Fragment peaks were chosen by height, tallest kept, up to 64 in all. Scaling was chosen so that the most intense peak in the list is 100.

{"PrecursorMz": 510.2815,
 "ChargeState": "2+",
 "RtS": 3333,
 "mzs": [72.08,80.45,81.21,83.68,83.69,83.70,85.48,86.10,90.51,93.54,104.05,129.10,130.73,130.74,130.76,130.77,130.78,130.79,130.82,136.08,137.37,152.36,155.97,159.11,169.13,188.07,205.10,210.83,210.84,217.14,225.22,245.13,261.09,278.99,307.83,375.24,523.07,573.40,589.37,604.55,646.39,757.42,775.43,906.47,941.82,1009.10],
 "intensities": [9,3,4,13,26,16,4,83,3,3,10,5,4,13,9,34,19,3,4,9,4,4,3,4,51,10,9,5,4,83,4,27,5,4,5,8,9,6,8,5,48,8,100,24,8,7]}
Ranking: {"IMEGTLTRV": "very high, 99%"}
Monoisotopic mass: 1018.5481 Da; Precursor mass error: +0.3 ppm; Cleavages seen: 5 of 8; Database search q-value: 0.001; Source protein: Son of sevenless homolog 1 (SOS1, Q07889); Stretches of unproven order: T5-L6, T7-V9
Ions assigned:
mz,ion
775.43,y7
217.14,a2
86.10,L/I immonium
646.39,y6
245.13,b2
906.47,y8
104.05,M immonium
72.08,V immonium
757.42,y7-H2O
589.37,y5
375.24,y3
261.09,internal-ME

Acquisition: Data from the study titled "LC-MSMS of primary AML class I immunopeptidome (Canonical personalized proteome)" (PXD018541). The specimen is from Homo sapiens. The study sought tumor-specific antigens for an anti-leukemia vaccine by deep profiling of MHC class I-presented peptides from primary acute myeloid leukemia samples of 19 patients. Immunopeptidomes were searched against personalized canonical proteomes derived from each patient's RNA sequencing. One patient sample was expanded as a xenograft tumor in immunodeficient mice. The sample: material: leukemic blasts; clinical group: acute myeloid leukemia; extract: MHC class I peptides. Digestion: none; peptides measured without protease treatment. For these measurements the instrument was Q Exactive HF.